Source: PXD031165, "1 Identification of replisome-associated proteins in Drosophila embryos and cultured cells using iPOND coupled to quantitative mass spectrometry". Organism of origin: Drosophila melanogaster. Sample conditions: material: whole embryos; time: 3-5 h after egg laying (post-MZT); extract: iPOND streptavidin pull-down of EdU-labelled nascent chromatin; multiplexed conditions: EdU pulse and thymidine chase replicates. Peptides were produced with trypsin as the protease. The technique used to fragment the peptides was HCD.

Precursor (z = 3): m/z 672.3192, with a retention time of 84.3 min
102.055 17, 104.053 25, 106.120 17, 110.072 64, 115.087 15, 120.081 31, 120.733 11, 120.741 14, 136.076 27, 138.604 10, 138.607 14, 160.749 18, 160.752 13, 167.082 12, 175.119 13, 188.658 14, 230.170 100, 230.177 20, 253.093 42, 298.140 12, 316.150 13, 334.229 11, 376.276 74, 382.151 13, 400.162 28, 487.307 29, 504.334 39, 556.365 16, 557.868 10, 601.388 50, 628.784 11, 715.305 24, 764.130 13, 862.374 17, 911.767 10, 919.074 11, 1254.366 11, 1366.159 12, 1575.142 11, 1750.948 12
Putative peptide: DSLFHDFYEMEPQK[+229.1629]
Est. probability: 0.90
Runners-up: n/a
Calculated monoisotopic mass: 2013.9345 Da
Error: +0.6 ppm
Intensity explained: 66%
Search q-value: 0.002
Protein: Glycogen phosphorylase (Glyp, Q9XTL9)
Taxon: Drosophila melanogaster
Residues the ladder does not order: D1-L3, F4-D6, Y8-E11
Fragment ions: 376.276: y1+ | 504.334: y2+ | 601.388: y3+ | 316.150: b3+ | 715.305: b6+ | 862.374: b7+ | 487.307: y2-NH3+ | 298.140: b3-H2O+ | 253.093: HD internal | 400.162: FHD internal | 102.055: immonium E | 104.053: immonium M | 110.072: immonium H | 120.081: immonium F | 136.076: immonium Y | 230.170: intact tag